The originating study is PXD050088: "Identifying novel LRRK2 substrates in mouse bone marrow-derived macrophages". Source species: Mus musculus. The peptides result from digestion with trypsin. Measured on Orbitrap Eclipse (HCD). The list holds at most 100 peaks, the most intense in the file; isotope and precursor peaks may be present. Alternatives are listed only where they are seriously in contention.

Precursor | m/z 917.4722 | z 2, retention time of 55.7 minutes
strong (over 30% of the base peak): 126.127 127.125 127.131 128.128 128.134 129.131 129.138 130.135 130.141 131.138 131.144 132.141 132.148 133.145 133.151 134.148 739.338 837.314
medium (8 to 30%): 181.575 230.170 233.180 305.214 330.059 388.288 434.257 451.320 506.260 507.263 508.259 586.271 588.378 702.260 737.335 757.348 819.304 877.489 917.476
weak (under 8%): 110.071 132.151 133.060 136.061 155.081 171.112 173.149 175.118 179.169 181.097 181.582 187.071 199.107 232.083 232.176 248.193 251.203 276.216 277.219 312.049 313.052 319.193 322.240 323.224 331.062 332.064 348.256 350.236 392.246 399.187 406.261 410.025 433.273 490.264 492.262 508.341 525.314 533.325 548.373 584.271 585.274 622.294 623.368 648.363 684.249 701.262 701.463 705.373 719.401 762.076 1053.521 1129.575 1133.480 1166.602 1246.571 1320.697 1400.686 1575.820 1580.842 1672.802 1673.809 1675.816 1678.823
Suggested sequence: (+304.21)-EVGDY(+79.97)GQLHK(+304.21)
Assignment confidence: strong, 90%
Modifications: a TMTpro tag on the N-terminus, phosphorylation on Y5 and a TMTpro tag on K10
Calculated monoisotopic mass: 1832.9319 Da
Mass error: -1.1 ppm
Explained intensity: 65%
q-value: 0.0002
Species: Mus musculus
Explained peaks: y1 +K(+304.21) = 451.320, y2 +H = 588.378, y3 +L = 701.463, y6 +Y(+79.97)GQ = 1129.575, y9 +VGD = 1400.686, b1 +(+304.21)-E = 434.257, b2 +V = 533.325, b4 +GD = 705.373, b7 +Y(+79.97)GQ = 1133.480, b8 +L = 1246.571, a1 = 406.261, parent^2 = 917.476, Imm-H = 110.071, whole tag = 305.214, reporter = 126.127, reporter = 127.125, reporter = 127.131, reporter = 128.128, reporter = 128.134, reporter = 129.131, reporter = 129.138, reporter = 130.135, reporter = 130.141, reporter = 131.138, reporter = 131.144, reporter = 132.141, reporter = 132.148, reporter = 132.151, reporter = 133.145, reporter = 133.151, reporter = 134.148